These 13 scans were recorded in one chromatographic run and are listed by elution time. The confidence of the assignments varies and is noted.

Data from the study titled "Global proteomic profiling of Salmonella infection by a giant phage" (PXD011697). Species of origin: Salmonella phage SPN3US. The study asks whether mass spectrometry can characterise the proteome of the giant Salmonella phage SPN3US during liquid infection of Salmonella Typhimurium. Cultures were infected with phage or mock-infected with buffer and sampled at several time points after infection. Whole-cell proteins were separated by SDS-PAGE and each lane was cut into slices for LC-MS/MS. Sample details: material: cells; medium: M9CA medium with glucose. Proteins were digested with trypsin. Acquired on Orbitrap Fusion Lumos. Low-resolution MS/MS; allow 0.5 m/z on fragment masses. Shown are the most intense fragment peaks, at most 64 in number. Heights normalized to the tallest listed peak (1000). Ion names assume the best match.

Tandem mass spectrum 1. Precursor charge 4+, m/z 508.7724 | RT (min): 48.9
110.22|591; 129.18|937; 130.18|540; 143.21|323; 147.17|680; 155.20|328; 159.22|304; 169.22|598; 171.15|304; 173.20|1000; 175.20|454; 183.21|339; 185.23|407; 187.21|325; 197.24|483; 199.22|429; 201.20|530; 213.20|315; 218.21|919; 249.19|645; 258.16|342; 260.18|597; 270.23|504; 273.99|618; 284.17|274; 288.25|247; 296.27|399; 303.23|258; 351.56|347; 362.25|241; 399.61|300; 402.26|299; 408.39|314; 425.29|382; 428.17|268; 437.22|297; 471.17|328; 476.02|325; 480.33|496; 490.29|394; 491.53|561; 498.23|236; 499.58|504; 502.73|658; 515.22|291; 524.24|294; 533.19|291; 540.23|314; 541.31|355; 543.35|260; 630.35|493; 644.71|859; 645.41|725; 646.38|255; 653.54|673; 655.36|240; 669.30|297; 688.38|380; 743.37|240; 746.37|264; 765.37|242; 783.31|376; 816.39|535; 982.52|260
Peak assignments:
| m/z | ion |
|---|---|
| 175.20 | y1 +R |
| 288.25 | y2 +I |
| 425.29 | y3 +H |
| 540.23 | y4 +D |
| 669.30 | y5 +E |
| 783.31 | y6 +N |
| 428.17 | y7++ +A |
| 499.58 | y9++ +GS |
| 543.35 | y10++ +S |
| 270.23 | y2-H2O |
| 765.37 | y6-H2O |
| 183.21 | a2 |
| 746.37 | b7 or b15++ |
| 110.22 | immonium H |
Putative peptide: IPVVIHSSLSGSANEDHIR via the M+1 peak (0.99)
Share of listed intensity explained: 18%
Measured neutral mass: 2031.060 Da (M+1 peak)

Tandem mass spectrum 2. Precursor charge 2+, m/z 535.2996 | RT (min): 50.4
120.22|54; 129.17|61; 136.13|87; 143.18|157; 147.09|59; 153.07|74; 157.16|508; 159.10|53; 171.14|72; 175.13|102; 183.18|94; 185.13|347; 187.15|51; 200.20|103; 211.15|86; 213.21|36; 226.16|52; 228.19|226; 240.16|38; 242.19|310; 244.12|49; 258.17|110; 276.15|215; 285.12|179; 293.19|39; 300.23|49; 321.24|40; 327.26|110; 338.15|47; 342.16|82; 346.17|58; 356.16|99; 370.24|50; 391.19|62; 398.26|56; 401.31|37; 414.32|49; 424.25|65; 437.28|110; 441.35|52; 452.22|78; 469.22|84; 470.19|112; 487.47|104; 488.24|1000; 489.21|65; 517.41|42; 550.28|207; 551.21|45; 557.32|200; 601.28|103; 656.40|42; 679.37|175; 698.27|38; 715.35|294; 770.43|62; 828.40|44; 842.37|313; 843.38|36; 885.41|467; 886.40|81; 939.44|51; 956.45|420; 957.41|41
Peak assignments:
| m/z | ion |
|---|---|
| 147.09 | y1 +K |
| 276.15 | y2 +Q[+0.9840] |
| 391.19 | y3 +D |
| 488.24 | y4 +P |
| 601.28 | y5 +I |
| 715.35 | y6 +N |
| 828.40 | y7 +I |
| 885.41 | y8 +G |
| 956.45 | y9 +A |
| 185.13 | b2 +IA |
| 242.19 | b3 +G |
| 469.22 | b5 +IN |
| 679.37 | b7 +IP |
| 129.17 | y1-H2O |
| 258.17 | y2-H2O |
| 470.19 | y4-H2O |
| 698.27 | y6-NH3 |
| 939.44 | y9-NH3 |
| 452.22 | b5-NH3 |
| 157.16 | a2 |
| 327.26 | a4 |
| 441.35 | a5 |
| 489.21 | y4 isotope |
| 886.40 | y8 isotope |
| 957.41 | y9 isotope |
Putative peptide: IAGINIPDQ[+0.9840]K (0.99)
Share of listed intensity explained: 59%
Measured neutral mass: 1068.585 Da

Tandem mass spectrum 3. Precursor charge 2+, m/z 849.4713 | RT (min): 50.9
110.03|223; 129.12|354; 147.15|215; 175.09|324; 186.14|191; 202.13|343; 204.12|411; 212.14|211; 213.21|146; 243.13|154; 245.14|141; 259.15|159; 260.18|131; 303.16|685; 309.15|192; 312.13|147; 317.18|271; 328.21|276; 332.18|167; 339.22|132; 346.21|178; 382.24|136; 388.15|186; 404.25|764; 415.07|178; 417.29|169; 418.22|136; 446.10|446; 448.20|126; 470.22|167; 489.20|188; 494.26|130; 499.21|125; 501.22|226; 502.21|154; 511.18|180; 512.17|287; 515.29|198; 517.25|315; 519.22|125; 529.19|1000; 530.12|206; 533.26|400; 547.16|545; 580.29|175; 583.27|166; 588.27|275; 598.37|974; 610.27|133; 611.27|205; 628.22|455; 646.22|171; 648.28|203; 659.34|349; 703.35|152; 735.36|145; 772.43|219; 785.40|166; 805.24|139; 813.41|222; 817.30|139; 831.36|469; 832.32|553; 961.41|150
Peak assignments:
| m/z | ion |
|---|---|
| 147.15 | y1 +K |
| 260.18 | y2 +L |
| 404.25 | y4 +GS |
| 501.22 | y5 +P |
| 598.37 | y6 +P |
| 813.41 | y8 +SQ |
| 212.14 | b3 +[+26.0157]-GGA |
| 309.15 | b4 +P |
| 517.25 | b6 +AH |
| 588.27 | b7 +A |
| 659.34 | b8 +A |
| 772.43 | b9 +L |
| 129.12 | y1-H2O |
| 243.13 | y2-NH3 |
| 499.21 | b6-H2O |
| 489.20 | a6 |
| 110.03 | immonium H |
Putative peptide: [+26.0157]-GGAPAHAALLSQPPGSLK (0.75)
Measured neutral mass: 1696.928 Da

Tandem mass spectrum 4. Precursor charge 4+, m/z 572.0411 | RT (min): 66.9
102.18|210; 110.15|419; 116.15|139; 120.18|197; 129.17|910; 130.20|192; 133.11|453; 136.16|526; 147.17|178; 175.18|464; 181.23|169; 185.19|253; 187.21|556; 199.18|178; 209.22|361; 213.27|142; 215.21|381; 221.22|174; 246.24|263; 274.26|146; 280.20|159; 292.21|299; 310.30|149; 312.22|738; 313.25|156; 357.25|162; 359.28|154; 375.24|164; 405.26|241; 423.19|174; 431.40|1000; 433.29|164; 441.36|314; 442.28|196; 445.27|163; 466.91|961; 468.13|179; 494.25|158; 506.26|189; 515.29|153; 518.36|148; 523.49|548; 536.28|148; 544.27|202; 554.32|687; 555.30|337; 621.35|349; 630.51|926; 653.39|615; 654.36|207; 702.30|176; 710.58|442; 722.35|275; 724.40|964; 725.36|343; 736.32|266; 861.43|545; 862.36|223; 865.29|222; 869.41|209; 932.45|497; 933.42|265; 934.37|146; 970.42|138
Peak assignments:
| m/z | ion |
|---|---|
| 175.18 | y1 +R |
| 312.22 | y2 +H |
| 441.36 | y3 +E |
| 221.22 | y3++ |
| 554.32 | y4 +L |
| 653.39 | y5 +V |
| 724.40 | y6 +A |
| 861.43 | y7 +H |
| 431.40 | y7++ |
| 932.45 | y8 +A |
| 466.91 | y8++ |
| 523.49 | y9++ +I |
| 630.51 | y11++ +LT |
| 710.58 | y12++ +C[+57.0215] |
| 292.21 | b2 +YK |
| 405.26 | b3 +L |
| 506.26 | b4 +T |
| 621.35 | b5 +D |
| 736.32 | b6 +D |
| 433.29 | b7++ +E |
| 423.19 | y3-H2O |
| 536.28 | y4-H2O |
| 274.26 | b2-H2O |
| 110.15 | immonium H |
| 136.16 | immonium Y |
| 555.30 | y4 isotope |
| 654.36 | y5 isotope |
| 725.36 | y6 isotope |
| 862.36 | y7 isotope |
| 933.42 | y8 isotope |
Putative peptide: YKLTDDEC[+57.0215]LTIAHAVLEHR via the M+1 peak (0.99)
Share of listed intensity explained: 63%
Protein's organism: Salmonella phage
Measured neutral mass: 2284.135 Da (M+1 peak)

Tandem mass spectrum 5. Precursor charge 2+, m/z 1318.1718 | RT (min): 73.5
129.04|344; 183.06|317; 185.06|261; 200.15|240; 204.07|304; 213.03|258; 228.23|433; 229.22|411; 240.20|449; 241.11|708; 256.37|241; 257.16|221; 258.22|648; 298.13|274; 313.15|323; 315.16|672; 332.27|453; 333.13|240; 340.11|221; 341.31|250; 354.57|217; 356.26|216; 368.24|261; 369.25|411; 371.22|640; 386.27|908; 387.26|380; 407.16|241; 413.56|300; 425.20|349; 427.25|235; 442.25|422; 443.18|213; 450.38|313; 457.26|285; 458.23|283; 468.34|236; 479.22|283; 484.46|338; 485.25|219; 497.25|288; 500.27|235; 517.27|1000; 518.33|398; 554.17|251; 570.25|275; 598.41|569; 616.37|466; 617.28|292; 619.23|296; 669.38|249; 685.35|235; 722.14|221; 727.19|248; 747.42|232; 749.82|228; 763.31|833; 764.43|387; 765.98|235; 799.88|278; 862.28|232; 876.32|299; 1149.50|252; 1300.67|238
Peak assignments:
| m/z | ion |
|---|---|
| 204.07 | y2 +GK |
| 332.27 | y3 +Q |
| 517.27 | y5 +GQ |
| 616.37 | y6 +V |
| 763.31 | y7 +F |
| 258.22 | b2 +EK |
| 386.27 | b3 +Q |
| 598.41 | b5 +VL |
| 129.04 | y1-H2O |
| 315.16 | y3-NH3 |
| 442.25 | y4-H2O |
| 500.27 | y5-NH3 |
| 240.20 | b2-H2O |
| 241.11 | b2-NH3 |
| 368.24 | b3-H2O |
| 369.25 | b3-NH3 |
| 468.34 | b4-NH3 |
| 457.26 | a4 |
| 518.33 | y5 isotope |
| 764.43 | y7 isotope |
Putative peptide: EKQVLFTTPYYDNSALFVGQQGK via the M+2 peak (0.90)
Share of listed intensity explained: 45%
Measured neutral mass: 2634.329 Da (M+2 peak)

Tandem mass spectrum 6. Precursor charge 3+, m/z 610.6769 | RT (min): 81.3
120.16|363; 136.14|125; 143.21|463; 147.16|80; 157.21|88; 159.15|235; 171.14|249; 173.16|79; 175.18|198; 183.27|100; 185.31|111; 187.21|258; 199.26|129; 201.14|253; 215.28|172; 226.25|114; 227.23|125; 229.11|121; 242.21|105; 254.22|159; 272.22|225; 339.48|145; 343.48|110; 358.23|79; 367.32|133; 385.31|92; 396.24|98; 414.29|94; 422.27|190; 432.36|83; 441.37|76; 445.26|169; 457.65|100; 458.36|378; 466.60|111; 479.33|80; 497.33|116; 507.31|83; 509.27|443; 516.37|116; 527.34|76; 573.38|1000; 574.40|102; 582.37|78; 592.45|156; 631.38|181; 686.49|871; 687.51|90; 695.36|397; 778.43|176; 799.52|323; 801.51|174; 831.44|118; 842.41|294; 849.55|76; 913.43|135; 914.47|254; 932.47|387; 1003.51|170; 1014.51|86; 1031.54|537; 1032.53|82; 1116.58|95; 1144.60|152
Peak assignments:
| m/z | ion |
|---|---|
| 175.18 | y1 +R |
| 458.36 | y4 +GLL |
| 573.38 | y5 +N[+0.9840] |
| 686.49 | y6 +L |
| 799.52 | y7 +I |
| 801.51 | y14++ |
| 229.11 | b2 +DL |
| 831.44 | b7 |
| 932.47 | b8 +T |
| 1031.54 | b9 +V |
| 516.37 | b9++ |
| 1144.60 | b10 +I |
| 914.47 | b8-H2O |
| 507.31 | b9-H2O++ |
| 201.14 | a2 or y3++ |
| 136.14 | immonium Y |
| 574.40 | y5 isotope |
| 687.51 | y6 isotope |
| 1032.53 | b9 isotope |
Putative peptide: DLYRPGETVILN[+0.9840]GLLR (0.99)
Share of listed intensity explained: 43%
Measured neutral mass: 1829.009 Da

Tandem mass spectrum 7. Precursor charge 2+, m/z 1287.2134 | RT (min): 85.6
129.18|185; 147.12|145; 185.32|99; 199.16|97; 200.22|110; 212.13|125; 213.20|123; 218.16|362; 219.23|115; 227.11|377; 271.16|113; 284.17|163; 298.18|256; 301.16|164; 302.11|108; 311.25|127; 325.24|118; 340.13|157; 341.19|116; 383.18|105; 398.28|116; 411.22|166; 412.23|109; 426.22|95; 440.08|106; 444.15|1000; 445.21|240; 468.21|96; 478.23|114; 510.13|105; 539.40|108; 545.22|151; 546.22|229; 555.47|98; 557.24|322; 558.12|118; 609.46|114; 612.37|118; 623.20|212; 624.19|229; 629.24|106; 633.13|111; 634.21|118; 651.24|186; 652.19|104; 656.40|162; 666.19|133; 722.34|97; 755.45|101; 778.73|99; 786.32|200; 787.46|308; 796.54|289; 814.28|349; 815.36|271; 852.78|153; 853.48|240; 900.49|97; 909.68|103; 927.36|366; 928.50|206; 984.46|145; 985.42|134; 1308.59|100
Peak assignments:
| m/z | ion |
|---|---|
| 147.12 | y1 +K |
| 218.16 | y2 +A |
| 444.15 | y4 +PE |
| 557.24 | y5 +L |
| 656.40 | y6 +V |
| 755.45 | y7 +V |
| 651.24 | b6 |
| 814.28 | b7 +Y |
| 927.36 | b8 +L |
| 984.46 | b9 +G |
| 1308.59 | b12 +PLN |
| 634.21 | b6-NH3 |
| 787.46 | b15-H2O++ |
| 271.16 | a3 |
| 623.20 | a6 |
| 786.32 | a7 |
| 445.21 | y4 isotope |
| 558.12 | y5 isotope |
| 652.19 | b6 isotope |
| 928.50 | b8 isotope |
Putative peptide: LGQSQHYLGPLNGPELLVVLPEAK via the M+1 peak (0.99)
Share of listed intensity explained: 43%
Measured neutral mass: 2572.412 Da (M+1 peak)

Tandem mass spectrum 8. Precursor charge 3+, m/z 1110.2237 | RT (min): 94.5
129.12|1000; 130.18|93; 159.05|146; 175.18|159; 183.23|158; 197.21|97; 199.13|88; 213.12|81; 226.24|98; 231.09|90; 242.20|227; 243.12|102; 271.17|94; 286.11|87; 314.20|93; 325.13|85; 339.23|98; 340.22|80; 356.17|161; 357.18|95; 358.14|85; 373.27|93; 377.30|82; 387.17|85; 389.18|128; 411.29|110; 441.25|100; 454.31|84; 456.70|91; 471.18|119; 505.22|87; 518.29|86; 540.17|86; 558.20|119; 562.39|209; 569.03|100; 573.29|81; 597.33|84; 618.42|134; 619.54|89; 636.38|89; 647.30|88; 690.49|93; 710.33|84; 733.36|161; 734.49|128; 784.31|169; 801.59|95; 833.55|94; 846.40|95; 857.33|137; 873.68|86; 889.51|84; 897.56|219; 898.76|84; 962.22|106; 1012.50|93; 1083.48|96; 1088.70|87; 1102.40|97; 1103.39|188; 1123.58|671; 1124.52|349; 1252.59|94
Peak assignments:
| m/z | ion |
|---|---|
| 175.18 | y1 +R |
| 389.18 | y3 +TL |
| 518.29 | y4 +E |
| 647.30 | y5 +E |
| 784.31 | y6 +H |
| 897.56 | y7 +L |
| 1123.58 | y9 +PE |
| 1252.59 | y10 +E |
| 1103.39 | y18++ |
| 242.20 | b2 +LK |
| 356.17 | b3 +N |
| 471.18 | b4 +D |
| 618.42 | b5 +F |
| 733.36 | b6 +D |
| 846.40 | b7 +L |
| 271.17 | y2-NH3 |
| 339.23 | b3-NH3 |
| 454.31 | b4-NH3 |
| 159.05 | immonium W |
| 1124.52 | y9 isotope |
Putative peptide: LKNDFDLEM[+15.9949]PIAEWLDKEPELHEETLR via the M+2 peak (0.90)
Share of listed intensity explained: 40%
Measured neutral mass: 3327.649 Da (M+2 peak)

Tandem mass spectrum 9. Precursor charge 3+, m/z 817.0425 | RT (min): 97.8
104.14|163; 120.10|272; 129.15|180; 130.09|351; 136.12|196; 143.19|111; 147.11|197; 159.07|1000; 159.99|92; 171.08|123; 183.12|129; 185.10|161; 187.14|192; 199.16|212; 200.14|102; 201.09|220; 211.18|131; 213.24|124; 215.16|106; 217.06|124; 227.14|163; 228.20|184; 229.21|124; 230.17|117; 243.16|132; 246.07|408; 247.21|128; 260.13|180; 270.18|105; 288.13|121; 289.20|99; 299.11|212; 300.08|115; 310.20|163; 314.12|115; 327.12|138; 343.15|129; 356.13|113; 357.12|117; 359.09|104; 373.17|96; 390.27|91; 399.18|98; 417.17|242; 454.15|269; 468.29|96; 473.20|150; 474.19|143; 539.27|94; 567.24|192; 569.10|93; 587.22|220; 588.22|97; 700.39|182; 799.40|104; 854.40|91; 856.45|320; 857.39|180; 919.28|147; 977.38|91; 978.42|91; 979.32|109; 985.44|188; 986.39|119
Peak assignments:
| m/z | ion |
|---|---|
| 147.11 | y1 +K |
| 310.20 | y2 +Y |
| 473.20 | y3 +Y |
| 587.22 | y4 +N |
| 700.39 | y5 +L |
| 799.40 | y6 +V |
| 856.45 | y7 +G |
| 985.44 | y8 +E |
| 246.07 | b2 +MN |
| 359.09 | b3 +I |
| 130.09 | y1-NH3 |
| 136.12 | immonium Y |
| 159.07 | immonium W |
| 588.22 | y4 isotope |
| 857.39 | y7 isotope |
| 986.39 | y8 isotope |
Putative peptide: MNIDTDTQ[+0.9840]WATWEGVLNYYK (0.40) / MNIDTDTQWATWEGVLNYYK via the M+1 peak (0.40)
Measured neutral mass: 2448.106 Da

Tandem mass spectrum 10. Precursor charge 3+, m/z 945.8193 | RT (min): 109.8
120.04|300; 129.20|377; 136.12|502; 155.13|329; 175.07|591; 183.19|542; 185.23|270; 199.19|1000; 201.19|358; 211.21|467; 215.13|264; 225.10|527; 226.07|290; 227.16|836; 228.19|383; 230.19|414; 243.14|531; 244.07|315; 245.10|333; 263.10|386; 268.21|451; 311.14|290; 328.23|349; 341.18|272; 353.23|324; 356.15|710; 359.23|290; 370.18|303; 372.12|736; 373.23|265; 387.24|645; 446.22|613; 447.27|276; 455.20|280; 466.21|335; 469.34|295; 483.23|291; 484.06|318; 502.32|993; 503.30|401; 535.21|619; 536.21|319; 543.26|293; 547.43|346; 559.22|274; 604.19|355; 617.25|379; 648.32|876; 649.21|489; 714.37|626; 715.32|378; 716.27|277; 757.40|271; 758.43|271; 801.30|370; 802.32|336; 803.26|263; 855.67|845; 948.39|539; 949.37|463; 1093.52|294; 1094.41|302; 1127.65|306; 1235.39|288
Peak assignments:
| m/z | ion |
|---|---|
| 175.07 | y1 +R |
| 387.24 | y3 +VL |
| 502.32 | y4 +D |
| 617.25 | y5 +N[+0.9840] |
| 714.37 | y6 +P |
| 801.30 | y7 +S |
| 948.39 | y8 +F |
| 1094.41 | y20++ |
| 225.10 | b2 +SH |
| 372.12 | b3 +F |
| 535.21 | b4 +Y |
| 268.21 | b4++ |
| 648.32 | b5 +I |
| 483.23 | b8++ +PGY |
| 1093.52 | b9 +Q |
| 547.43 | b9++ |
| 120.04 | immonium F |
| 136.12 | immonium Y |
| 503.30 | y4 isotope |
| 649.21 | b5 isotope |
| 715.32 | y6 isotope |
Putative peptide: SHFYIPGYQLLAGPLTEFSPN[+0.9840]DVLR (0.98)
Share of listed intensity explained: 39%
Protein's organism: Salmonella phage
Measured neutral mass: 2834.436 Da

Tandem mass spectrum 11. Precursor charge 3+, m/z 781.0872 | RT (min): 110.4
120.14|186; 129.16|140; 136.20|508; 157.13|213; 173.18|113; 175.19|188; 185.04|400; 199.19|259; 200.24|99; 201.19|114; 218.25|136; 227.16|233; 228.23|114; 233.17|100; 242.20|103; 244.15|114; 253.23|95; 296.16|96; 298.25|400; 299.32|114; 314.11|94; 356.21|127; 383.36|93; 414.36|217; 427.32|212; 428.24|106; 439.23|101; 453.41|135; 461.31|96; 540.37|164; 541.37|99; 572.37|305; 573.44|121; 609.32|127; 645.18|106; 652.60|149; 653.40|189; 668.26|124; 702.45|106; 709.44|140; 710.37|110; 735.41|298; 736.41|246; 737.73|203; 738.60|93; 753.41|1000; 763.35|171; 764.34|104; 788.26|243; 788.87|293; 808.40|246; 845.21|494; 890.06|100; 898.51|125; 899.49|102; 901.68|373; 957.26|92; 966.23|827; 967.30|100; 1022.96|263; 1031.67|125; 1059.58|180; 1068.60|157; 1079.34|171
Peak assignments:
| m/z | ion |
|---|---|
| 175.19 | y1 +R |
| 414.36 | y4 +PAA |
| 572.37 | y6 +GT |
| 735.41 | y7 +Y |
| 898.51 | y8 +Y |
| 702.45 | y13++ |
| 788.87 | y15++ +TA |
| 845.21 | y16++ +I |
| 901.68 | y17++ +L |
| 966.23 | y18++ +E |
| 1079.34 | y20++ +LI |
| 185.04 | b2 +IA |
| 298.25 | b3 +L |
| 540.37 | b5 +IE |
| 383.36 | a4 |
| 157.13 | a2 or y1-H2O |
| 136.20 | immonium Y |
| 573.44 | y6 isotope |
Putative peptide: IALIELITAVPESAYYGTPAAR + a sodium ion in place of a proton (+21.982 Da) (site open) (0.90)
Protein's organism: Salmonella phage
Measured neutral mass: 2340.240 Da

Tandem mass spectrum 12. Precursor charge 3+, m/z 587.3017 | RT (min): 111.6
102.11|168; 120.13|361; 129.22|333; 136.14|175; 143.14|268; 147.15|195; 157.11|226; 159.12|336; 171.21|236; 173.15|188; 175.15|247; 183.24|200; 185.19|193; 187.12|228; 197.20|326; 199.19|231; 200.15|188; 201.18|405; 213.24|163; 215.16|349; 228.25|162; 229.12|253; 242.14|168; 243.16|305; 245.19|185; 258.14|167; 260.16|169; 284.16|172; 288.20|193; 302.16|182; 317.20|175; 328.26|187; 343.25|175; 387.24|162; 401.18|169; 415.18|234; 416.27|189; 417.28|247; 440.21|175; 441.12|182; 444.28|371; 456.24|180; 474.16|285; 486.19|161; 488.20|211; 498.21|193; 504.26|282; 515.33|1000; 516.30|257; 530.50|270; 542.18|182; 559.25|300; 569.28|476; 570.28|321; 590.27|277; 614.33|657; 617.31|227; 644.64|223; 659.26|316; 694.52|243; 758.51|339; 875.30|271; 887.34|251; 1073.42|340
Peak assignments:
| m/z | ion |
|---|---|
| 175.15 | y1 +R |
| 288.20 | y2 +L |
| 387.24 | y3 +V |
| 444.28 | y4 +G |
| 515.33 | y5 +A |
| 258.14 | y5++ |
| 614.33 | y6 +V |
| 229.12 | b2 +LD |
| 415.18 | b3 +W |
| 659.26 | b5 +DE |
| 157.11 | y1-H2O |
| 201.18 | a2 |
| 159.12 | immonium W |
| 516.30 | y5 isotope |
Putative peptide: LDWDEMQNLVAGVLR via the M+1 peak (0.99)
Share of listed intensity explained: 29%
Measured neutral mass: 1758.883 Da (M+1 peak)

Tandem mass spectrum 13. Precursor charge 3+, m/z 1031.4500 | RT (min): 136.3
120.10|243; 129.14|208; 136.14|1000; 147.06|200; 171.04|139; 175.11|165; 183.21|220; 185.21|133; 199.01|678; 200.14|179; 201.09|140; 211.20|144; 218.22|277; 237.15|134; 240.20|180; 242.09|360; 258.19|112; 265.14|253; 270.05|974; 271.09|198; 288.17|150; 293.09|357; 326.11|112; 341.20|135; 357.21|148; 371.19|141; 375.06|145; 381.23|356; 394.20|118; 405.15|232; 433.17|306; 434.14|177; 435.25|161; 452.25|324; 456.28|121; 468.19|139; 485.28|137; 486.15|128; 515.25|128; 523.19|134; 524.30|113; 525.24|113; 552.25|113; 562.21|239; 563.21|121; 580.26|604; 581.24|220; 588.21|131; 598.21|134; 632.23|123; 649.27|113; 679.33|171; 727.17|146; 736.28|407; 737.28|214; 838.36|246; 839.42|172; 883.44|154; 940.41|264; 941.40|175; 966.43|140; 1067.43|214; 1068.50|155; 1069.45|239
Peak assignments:
| m/z | ion |
|---|---|
| 147.06 | y1 +K |
| 218.22 | y2 +A |
| 381.23 | y3 +Y |
| 452.25 | y4 +A |
| 523.19 | y5 +A |
| 580.26 | y6 +G |
| 679.33 | y7 +V |
| 736.28 | y8 +G |
| 883.44 | y9 +F |
| 940.41 | y10 +G |
| 1069.45 | y11 +E |
| 199.01 | b2 +[+26.0157]-DG |
| 270.05 | b3 +A |
| 433.17 | b4 +Y |
| 562.21 | b5 +E |
| 649.27 | b6 +S |
| 171.04 | a2 |
| 242.09 | a3 |
| 405.15 | a4 |
| 120.10 | immonium F |
| 136.14 | immonium Y |
| 581.24 | y6 isotope |
| 737.28 | y8 isotope |
| 941.40 | y10 isotope |
Putative peptide: [+26.0157]-DGAYESNGDGFGLSATYEYEGFGVGAAYAK (0.85)
Share of listed intensity explained: 56%
Measured neutral mass: 3091.328 Da